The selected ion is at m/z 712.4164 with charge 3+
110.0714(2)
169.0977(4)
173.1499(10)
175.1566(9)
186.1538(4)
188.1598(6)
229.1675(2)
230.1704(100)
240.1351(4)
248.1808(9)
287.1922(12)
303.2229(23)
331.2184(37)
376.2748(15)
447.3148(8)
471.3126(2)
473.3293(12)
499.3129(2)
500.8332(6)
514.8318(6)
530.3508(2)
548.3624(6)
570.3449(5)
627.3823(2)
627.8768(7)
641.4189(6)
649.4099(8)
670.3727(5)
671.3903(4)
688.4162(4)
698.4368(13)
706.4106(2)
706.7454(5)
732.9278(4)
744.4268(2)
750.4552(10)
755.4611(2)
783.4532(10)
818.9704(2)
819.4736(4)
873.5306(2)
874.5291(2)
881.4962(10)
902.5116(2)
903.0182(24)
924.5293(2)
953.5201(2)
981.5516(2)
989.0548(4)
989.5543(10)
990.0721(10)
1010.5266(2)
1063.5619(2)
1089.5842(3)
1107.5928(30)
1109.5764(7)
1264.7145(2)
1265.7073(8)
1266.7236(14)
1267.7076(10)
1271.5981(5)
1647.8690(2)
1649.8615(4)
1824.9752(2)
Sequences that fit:
  (tmt)-TPAATK(tmt)PEMTTTAK(tmt) (99%)
Theoretical neutral mass: 2134.2276 Da; Error: -0.1 ppm; Matched intensity: 64%; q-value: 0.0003; Protein: Proteoglycan 4 (PRG4, Q92954); Protein positions: 903-916; Taxon: Homo sapiens; Precursor neutral mass: 2134.227 Da
Annotation:
110.0714(2) = none
169.0977(4) = internal PA
173.1499(10) = none
175.1566(9) = none
186.1538(4) = none
188.1598(6) = none
229.1675(2) = none
230.1704(100) = tag ion
240.1351(4) = internal PAA
248.1808(9) = none
287.1922(12) = none
303.2229(23) = a1
331.2184(37) = b1
376.2748(15) = y1
447.3148(8) = y2
471.3126(2) = a3
473.3293(12) = none
499.3129(2) = b3
500.8332(6) = none
514.8318(6) = b6^2+
530.3508(2) = y3-H2O
548.3624(6) = y3
570.3449(5) = b4
627.3823(2) = none
627.8768(7) = b8^2+
641.4189(6) = none
649.4099(8) = y4
670.3727(5) = none
671.3903(4) = b5
688.4162(4) = none
698.4368(13) = internal PAATK(tmt)
706.4106(2) = parent-H2O^3+
706.7454(5) = parent-NH3^3+
732.9278(4) = y9^2+
744.4268(2) = none
750.4552(10) = y5
755.4611(2) = none
783.4532(10) = y10^2+
818.9704(2) = y11^2+
819.4736(4) = none
873.5306(2) = none
874.5291(2) = none
881.4962(10) = y6
902.5116(2) = none
903.0182(24) = y13^2+
924.5293(2) = none
953.5201(2) = none
981.5516(2) = none
989.0548(4) = none
989.5543(10) = none
990.0721(10) = none
1010.5266(2) = none
1063.5619(2) = none
1089.5842(3) = y8-H2O
1107.5928(30) = y8
1109.5764(7) = none
1264.7145(2) = none
1265.7073(8) = none
1266.7236(14) = none
1267.7076(10) = none
1271.5981(5) = none
1647.8690(2) = none
1649.8615(4) = none
1824.9752(2) = none

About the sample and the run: The sample was taken from Homo sapiens. Experimental condition: run type: fraction series; material: synovial tissue; mixed groups: rheumatoid arthritis pools and osteoarthritis pools; extract: high pH reversed-phase peptide fraction. The digestion used trypsin. The spectra come from Q Exactive, and fragmentation was by HCD.